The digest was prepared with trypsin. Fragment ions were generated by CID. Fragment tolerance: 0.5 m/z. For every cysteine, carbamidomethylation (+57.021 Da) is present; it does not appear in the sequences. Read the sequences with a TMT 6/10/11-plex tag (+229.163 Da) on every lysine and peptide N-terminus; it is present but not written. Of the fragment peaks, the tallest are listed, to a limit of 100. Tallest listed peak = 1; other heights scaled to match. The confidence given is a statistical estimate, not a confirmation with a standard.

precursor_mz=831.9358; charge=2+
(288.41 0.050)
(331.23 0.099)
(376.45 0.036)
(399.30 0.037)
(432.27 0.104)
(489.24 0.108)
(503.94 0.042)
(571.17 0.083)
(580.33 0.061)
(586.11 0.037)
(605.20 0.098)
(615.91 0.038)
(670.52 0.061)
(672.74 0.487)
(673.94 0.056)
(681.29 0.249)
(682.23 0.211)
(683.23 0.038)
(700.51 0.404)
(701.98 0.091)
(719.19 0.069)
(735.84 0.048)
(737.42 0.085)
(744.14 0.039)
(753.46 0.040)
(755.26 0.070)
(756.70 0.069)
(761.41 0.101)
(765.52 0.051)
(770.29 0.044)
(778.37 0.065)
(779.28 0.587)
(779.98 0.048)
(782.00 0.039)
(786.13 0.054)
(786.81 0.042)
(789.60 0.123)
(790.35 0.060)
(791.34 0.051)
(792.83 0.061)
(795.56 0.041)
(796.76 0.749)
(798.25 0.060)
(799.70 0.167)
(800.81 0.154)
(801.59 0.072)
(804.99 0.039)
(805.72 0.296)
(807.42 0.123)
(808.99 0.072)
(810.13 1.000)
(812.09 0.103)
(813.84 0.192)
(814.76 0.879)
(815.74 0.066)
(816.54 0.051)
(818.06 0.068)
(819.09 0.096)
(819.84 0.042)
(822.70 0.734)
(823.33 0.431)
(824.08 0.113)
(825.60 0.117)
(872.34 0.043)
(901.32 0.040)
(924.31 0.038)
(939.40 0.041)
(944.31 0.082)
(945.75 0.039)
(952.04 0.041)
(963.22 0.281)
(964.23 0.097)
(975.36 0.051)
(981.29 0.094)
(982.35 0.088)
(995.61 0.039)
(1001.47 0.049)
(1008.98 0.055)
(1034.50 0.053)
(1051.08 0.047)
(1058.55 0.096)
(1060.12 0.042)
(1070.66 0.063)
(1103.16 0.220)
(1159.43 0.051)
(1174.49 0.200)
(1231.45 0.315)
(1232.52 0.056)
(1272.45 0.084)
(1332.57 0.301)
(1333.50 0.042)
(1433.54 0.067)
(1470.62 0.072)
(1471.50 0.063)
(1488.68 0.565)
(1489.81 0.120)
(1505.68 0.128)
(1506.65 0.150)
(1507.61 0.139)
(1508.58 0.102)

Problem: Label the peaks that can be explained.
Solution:
331.23: b1
432.27: b2
489.24: b3
605.20: y5
719.19: y6
779.28: b6-H2O
822.70: precursor-H2O++
944.31: b7
1058.55: b8
1159.43: b9
1174.49: y10
1231.45: y11
1232.52: y11 13C
1272.45: b10
1332.57: y12
1333.50: y12 13C
1470.62: b12-H2O
1471.50: b12-H2O 13C
1488.68: b12
1489.81: b12 13C

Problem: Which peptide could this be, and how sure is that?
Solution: TTGPNPFNTLTDR 0.99

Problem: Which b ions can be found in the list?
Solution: b1, b2, b3, b7, b8, b9, b10 and b12.

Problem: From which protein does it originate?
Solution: Alpha-adducin (Add1, Q9QYC0), residues 558 to 570.

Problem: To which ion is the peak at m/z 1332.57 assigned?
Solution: It is y12 at m/z 1332.57: the last 12 residues (TGPNPFNTLTDR), charge 1+.

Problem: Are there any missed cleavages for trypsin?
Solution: No site was missed.